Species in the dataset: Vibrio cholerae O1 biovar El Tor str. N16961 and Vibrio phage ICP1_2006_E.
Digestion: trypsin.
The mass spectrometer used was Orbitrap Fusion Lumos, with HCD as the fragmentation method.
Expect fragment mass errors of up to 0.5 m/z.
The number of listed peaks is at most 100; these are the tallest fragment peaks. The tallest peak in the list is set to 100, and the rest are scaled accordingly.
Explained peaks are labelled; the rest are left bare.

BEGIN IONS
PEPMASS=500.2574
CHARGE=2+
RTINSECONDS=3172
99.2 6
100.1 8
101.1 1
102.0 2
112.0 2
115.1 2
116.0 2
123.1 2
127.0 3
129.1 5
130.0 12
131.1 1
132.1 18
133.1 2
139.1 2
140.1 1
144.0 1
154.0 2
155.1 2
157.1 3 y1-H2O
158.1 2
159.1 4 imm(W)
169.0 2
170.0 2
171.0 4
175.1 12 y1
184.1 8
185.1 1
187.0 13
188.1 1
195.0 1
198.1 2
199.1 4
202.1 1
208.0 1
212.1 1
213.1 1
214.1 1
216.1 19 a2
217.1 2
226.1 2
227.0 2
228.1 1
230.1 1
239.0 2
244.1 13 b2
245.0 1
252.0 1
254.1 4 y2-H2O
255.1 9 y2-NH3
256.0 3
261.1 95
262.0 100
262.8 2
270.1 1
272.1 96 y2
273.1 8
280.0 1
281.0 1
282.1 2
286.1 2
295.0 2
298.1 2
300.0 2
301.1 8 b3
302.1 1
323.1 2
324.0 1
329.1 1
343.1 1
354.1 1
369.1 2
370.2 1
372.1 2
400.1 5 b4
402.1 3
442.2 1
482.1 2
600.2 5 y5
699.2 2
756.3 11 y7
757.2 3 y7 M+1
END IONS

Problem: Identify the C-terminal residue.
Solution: R, that is, arginine.

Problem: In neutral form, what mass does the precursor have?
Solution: In daltons, 998.500, from (m/z − 1.00728) × 2.

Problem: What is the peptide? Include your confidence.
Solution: GWGVVNDPR - 0.98

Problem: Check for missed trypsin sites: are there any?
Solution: The peptide contains none.

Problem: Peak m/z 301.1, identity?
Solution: Ion b3 is the peak at m/z 301.1: the first 3 residues (GWG), charge 1+.